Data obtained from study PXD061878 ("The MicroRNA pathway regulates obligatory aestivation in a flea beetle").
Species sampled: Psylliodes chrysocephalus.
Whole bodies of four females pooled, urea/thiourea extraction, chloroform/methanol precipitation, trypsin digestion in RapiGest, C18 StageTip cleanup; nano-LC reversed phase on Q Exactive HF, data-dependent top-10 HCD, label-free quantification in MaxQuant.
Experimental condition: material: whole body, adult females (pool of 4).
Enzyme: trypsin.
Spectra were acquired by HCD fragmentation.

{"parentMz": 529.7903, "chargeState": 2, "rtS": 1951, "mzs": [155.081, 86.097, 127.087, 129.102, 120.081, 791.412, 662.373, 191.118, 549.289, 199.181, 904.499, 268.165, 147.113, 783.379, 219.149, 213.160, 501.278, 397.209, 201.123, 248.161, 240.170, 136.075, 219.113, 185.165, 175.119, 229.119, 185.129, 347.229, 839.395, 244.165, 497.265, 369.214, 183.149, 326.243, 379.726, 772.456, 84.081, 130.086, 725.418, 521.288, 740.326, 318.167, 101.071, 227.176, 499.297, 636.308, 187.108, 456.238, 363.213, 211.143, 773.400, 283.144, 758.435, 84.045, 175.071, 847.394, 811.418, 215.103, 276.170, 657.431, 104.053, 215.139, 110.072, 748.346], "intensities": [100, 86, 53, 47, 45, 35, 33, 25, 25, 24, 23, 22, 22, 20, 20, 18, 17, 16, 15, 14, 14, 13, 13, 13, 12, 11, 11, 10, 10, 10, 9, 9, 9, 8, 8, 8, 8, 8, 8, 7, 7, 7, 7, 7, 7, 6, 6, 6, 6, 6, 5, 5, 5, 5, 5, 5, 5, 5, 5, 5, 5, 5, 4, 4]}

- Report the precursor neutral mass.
  1057.566 Da, i.e. (m/z − 1.00728) × 2.

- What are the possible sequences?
  GPLEISDVTK [very high, 99%]

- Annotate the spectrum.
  [(84.045, "E-H2O immonium"), (84.081, "K-NH3 immonium"), (86.097, "L/I immonium"), (127.087, "a2"), (129.102, "y1-H2O"), (130.086, "y1-NH3"), (147.113, "y1"), (155.081, "b2"), (183.149, "internal PL-CO"), (187.108, "internal DV-CO"), (201.123, "internal IS"), (211.143, "internal PL"), (215.103, "internal DV"), (240.170, "a3"), (248.161, "y2"), (268.165, "b3"), (347.229, "y3"), (369.214, "a4"), (397.209, "b4"), (501.278, "y9^2"), (549.289, "y5"), (662.373, "y6"), (773.400, "y7-H2O"), (791.412, "y7"), (811.418, "b8"), (904.499, "y8")]